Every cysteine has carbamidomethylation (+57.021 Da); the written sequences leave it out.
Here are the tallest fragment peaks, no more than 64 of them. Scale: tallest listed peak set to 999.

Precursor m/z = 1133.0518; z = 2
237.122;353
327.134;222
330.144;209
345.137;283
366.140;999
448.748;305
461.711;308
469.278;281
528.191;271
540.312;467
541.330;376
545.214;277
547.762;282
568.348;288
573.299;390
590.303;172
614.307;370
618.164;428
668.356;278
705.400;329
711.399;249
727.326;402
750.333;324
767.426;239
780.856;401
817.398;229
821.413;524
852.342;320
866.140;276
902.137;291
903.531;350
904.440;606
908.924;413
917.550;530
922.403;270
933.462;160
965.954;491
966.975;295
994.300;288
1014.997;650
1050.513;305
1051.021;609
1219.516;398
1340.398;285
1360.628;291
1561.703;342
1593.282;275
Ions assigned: 237.122 y2, 327.134 b3-H2O, 345.137 b3, 528.191 b5-NH3, 545.214 b5, 705.400 y6, 727.326 b7-H2O, 917.550 y8, 1219.516 b11
ID: QSEEASIDDLMELVQQIVAF 90%
Mods: none
Formula: C98H157N23O36S
Mass error: +0.4 ppm
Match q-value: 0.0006
Protein: 26S proteasome non-ATPase regulatory subunit 2 homolog A (RPN1A, Q9SIV2)
Residues: 170-189
Organism: Arabidopsis thaliana
Order not fixed by the main ion series: Q1-E3, E4-A5, S6-M11, L13-V14, Q15-V18, A19-F20

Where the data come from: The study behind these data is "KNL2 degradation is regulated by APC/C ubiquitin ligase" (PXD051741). Species sampled: Arabidopsis thaliana. Conditions of this sample: extract: IgG bead affinity purification, in-gel tryptic digest. Proteolysis: trypsin. Instrument | maXis.